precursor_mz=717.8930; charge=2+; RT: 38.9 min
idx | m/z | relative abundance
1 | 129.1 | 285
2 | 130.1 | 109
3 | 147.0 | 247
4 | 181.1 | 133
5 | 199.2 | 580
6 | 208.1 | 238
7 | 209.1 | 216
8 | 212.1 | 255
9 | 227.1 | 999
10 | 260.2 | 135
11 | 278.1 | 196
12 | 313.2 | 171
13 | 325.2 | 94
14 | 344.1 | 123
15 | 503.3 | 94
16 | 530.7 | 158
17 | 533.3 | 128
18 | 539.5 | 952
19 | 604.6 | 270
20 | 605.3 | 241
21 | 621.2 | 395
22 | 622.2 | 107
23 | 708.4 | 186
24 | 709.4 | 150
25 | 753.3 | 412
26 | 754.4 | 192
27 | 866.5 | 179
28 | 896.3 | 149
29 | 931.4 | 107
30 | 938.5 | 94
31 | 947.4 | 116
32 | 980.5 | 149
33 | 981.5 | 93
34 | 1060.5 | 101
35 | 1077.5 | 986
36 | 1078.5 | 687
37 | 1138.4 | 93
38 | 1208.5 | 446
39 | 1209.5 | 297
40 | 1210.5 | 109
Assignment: LIPDVNSRVYMK
Probability: 0.90
Mods: none
Chemical formula: C64H107N17O18S
Calculated mass: 1433.7701 Da
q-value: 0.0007
Protein match: Extracellular tyrosine-protein kinase PKDCC (pkdcc.L, A0A1L8F9V9)
Annotated peaks: y1-H2O 129.1 | y1 147.0 | a2 199.2 | b2 227.1 | y2-H2O 260.2 | y2 278.1 | y10 1208.5 | y10 iso1 1209.5

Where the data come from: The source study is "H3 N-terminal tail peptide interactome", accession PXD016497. organism=Xenopus laevis. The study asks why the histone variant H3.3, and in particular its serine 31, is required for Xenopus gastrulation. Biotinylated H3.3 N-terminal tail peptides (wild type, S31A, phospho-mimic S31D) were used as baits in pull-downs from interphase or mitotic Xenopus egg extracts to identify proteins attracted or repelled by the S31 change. Sample conditions: material: egg extract; extract: biotinylated H3.3 N-terminal tail peptide pull-down, streptavidin beads. Digestion: trypsin. Mass spectrometer Orbitrap Fusion, fragmentation HCD. Fragment masses are of low resolution, good to about 0.5 m/z.